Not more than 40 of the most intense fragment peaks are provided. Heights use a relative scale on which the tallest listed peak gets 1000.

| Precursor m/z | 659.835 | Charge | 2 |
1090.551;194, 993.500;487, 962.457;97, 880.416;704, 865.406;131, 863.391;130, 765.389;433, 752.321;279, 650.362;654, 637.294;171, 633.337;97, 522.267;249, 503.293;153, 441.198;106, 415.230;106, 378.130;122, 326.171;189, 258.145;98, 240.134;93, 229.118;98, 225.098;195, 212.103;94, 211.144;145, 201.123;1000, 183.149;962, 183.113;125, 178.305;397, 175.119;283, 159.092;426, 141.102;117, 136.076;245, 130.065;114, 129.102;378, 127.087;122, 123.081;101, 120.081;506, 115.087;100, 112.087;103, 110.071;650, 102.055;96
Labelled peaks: 503.29 [y4], 650.36 [y5], 765.39 [y6], 880.42 [y7], 993.50 [y8], 1090.55 [y9], 229.12 [b2], 326.17 [b3], 522.27 [b9²⁺], 129.10 [y1-H2O], 258.15 [y2-H2O], 415.23 [y3-NH3], 633.34 [y5-NH3], 863.39 [y7-NH3], 201.12 [a2], 183.15 [int(LP-CO)], 211.14 [int(LP)], 378.13 [int(DDF)], 441.20 [int(PIDD)], 102.06 [E immonium], 112.09 [R-NH3 immonium], 120.08 [F immonium]
What it could be: {"DLPIDDFAREK": "99%"}
Chemical formula: C58H91N15O20
Theoretical neutral mass: 1317.6565 Da
Share of listed intensity explained: 65%
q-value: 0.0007
From protein: Malate dehydrogenase (O3P69_013232, A0AAW0TZ56)
Protein positions: 301-311
Organism: Scylla paramamosain
Neutral mass: 1317.655 Da

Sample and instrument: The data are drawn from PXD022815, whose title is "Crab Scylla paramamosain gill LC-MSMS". The sample derives from Scylla paramamosain. The digest was prepared with trypsin. Instrument and fragmentation method: Orbitrap Fusion Lumos, HCD.